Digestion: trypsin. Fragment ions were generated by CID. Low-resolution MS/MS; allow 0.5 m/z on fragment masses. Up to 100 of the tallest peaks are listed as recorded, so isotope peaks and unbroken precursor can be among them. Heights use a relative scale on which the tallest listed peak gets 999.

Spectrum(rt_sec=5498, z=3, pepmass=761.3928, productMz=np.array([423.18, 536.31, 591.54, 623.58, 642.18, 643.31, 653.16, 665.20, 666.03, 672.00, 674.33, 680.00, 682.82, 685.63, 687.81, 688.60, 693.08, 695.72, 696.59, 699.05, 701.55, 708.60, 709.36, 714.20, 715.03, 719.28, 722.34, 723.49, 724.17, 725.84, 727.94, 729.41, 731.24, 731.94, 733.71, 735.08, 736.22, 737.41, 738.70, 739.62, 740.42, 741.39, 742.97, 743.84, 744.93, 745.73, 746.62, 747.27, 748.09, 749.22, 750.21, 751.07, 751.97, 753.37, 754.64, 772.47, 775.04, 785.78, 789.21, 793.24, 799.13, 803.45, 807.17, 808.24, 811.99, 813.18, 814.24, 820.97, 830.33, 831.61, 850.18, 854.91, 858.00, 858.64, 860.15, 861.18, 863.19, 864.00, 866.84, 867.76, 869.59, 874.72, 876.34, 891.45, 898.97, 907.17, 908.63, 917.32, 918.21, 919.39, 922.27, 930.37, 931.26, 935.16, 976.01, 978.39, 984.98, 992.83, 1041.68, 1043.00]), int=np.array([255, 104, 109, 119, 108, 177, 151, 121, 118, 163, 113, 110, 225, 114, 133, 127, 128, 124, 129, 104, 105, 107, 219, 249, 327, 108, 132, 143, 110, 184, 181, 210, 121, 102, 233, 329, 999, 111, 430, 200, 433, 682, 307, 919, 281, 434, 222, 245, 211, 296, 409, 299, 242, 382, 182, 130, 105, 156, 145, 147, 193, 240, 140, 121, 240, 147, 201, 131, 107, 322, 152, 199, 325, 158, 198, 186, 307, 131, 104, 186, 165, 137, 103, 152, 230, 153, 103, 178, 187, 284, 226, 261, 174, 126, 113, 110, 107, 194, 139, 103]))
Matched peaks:
mz,ion
423.18,y3
536.31,y4
738.70,y13++
863.19,y15++
919.39,b9
745.73,b15++
Possible peptides: {"GLNMAATFLGNNTAIQELFTR": "90%"}
Modified residues: none; Formula: C100H160N28O31S; Calculated mass: 2281.1525 Da; Error: +1.8 ppm; Intensity explained: 9%; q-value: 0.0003